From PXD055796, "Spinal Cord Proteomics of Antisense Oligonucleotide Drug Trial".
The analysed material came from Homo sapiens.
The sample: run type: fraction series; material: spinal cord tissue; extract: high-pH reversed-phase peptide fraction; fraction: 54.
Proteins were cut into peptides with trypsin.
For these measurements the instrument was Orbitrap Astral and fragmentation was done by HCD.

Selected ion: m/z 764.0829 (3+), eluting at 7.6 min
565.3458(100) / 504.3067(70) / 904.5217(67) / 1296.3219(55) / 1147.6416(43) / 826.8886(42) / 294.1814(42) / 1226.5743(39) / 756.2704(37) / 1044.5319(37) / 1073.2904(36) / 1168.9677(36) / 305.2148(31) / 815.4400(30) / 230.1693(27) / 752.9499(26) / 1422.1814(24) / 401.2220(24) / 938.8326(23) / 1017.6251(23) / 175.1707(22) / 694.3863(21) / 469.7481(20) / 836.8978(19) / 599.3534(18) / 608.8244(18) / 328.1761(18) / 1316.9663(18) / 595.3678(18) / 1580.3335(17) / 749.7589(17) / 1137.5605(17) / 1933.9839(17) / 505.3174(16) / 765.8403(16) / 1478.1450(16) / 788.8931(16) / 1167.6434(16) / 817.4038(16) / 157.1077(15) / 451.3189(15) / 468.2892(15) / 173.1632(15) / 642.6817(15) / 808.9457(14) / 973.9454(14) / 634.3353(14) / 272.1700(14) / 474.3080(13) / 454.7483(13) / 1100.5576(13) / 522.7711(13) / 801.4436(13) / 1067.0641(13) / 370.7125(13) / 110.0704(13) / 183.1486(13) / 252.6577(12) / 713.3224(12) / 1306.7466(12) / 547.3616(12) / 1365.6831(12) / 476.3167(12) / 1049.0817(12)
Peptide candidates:
#1 (+304.21)-QAPAEDQVAATPLEPPVPR: very strong
Molecular formula: C95[13C]7H165N25[15N]2O32; Calculated mass: 2289.2290 Da; Mass error: -0.9 ppm; Bonds covered: 9 of 18; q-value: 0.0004; Protein: Diacylglycerol kinase gamma (DGKG, P49619); Precursor neutral mass: 2289.227 Da; Order not shown by the fragments: Q1-A2, P3-E5, D6-Q7, A9-T11, P12-L13, P16-V17, P18-R19
Ions assigned:
  157.1077 y1-H2O
  272.1700 y2
  294.1814 int PPV
  305.2148 cleaved tag
  468.2892 y4
  476.3167 a2
  504.3067 b2
  565.3458 y5
  694.3863 y6
  801.4436 b5
  904.5217 y8
  1044.5319 b7
  1147.6416 y11